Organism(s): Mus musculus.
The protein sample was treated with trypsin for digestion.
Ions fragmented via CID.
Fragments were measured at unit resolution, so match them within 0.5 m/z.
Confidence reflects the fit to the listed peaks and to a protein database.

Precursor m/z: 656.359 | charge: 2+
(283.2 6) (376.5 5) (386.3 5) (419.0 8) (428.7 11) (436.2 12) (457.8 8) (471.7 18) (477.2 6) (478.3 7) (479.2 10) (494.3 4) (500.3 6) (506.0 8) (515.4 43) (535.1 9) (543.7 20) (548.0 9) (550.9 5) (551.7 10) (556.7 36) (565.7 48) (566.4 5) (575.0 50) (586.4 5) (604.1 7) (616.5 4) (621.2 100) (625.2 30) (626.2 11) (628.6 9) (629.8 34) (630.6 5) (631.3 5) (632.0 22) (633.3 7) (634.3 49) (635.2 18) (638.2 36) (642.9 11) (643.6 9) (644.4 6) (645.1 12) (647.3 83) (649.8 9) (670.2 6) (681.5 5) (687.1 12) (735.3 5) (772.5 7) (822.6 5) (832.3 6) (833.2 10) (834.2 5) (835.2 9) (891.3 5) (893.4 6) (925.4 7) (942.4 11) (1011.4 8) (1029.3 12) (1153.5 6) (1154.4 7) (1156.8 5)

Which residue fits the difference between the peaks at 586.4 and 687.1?
The residue matching the gap of 100.7 is threonine (T), residue mass 101.0.

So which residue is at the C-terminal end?
Y, tyrosine.

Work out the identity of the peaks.
647.3 parent-H2O++, 565.7 b9++, 515.4 b8++, 625.2 y6, 471.7 b7++, 687.1 b4, 1029.3 b8, 436.2 b6++, 942.4 b7, 626.2 y6 iso1, 1011.4 b8-H2O, 925.4 b7-NH3, 670.2 b4-NH3, 586.4 b3

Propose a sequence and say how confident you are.
[TMT6plex]-RLSTPSASTY
Estimated confidence: 98%

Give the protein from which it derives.
BCL2/adenovirus E1B 19 kDa protein-interacting protein 3-like (Bnip3l, Q9Z2F7), residues 209 to 218.

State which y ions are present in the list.
y6.

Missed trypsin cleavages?
Yes, 1; the enzyme did not cut after R1.

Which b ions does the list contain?
b3, b4, b6, b7, b8 and b9.